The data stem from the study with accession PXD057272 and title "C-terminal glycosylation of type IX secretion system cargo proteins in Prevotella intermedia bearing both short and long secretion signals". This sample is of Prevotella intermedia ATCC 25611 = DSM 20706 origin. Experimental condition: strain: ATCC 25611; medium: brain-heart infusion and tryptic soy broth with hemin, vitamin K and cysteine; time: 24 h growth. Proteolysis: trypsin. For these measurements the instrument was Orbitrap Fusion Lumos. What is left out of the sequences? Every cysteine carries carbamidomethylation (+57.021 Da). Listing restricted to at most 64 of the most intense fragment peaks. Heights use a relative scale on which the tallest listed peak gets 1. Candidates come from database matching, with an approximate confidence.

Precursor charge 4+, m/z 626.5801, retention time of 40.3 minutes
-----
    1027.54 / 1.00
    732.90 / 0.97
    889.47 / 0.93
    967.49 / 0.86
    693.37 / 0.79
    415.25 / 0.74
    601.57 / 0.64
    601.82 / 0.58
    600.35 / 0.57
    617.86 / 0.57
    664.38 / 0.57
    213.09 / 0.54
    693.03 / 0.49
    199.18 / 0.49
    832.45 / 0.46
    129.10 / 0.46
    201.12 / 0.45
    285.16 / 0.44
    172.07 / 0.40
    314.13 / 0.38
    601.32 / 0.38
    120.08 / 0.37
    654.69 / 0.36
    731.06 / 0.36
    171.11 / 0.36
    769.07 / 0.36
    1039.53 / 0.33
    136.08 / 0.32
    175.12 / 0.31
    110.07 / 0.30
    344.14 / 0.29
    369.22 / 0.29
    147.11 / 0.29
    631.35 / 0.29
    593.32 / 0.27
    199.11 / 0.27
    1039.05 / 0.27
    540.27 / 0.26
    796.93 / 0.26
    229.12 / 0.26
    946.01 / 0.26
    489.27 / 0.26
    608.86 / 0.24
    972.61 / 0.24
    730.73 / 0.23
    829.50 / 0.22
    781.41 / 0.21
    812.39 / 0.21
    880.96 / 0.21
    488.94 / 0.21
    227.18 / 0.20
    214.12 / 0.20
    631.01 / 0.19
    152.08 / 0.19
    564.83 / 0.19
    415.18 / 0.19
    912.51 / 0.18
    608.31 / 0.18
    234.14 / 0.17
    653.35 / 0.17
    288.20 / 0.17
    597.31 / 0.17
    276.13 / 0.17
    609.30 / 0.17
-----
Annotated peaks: 175.12 is y1 +R | 288.20 is y2 +L | 829.50 is y7 | 415.25 is y7++ | 564.83 is y10++ +ALD | 600.35 is y11++ +A | 664.38 is y12++ +Q | 732.90 is y13++ +H | 488.94 is y13+++ | 796.93 is y14++ +Q | 832.45 is y15++ +A | 889.47 is y16++ +N | 593.32 is y16+++ | 946.01 is y17++ +I | 631.01 is y17+++ | 654.69 is y18+++ +A | 1039.05 is y19++ +D | 693.03 is y19+++ | 730.73 is y20+++ +L | 769.07 is y21+++ +D | 601.32 is y22++++ +P | 199.11 is b2 +TP | 314.13 is b3 +D | 880.96 is y16-NH3++ | 171.11 is a2 | 201.12 is int(DL-CO) | 213.09 is int(PD) | 229.12 is int(DL) | 344.14 is int(DLD) | 415.18 is int(DLDA) | 110.07 is immonium H | 489.27 is y13+++ M+1 | 601.57 is y22++++ M+1 | 601.82 is y22++++ M+2 | 631.35 is y17+++ M+1 | 693.37 is y19+++ M+1 | 731.06 is y20+++ M+1
Sequence: TPDLDAINAQHQAALDALNSRLR
Probability: 99%
Mods: none
Calculated mass: 2502.2939 Da
Intensity explained: 62%
Bonds covered: 16 of 22
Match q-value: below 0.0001
Neutral mass: 2502.291 Da
Stretches of unproven order: A14-D16, A17-R21
Probably mixed in: NGIWQIYETK/2 at m/z 626.32, with 147.11 is y1 | 172.07 is b2 | 285.16 is b3 | 540.27 is y4 | 653.35 is y5 | 781.41 is y6 | 967.49 is y7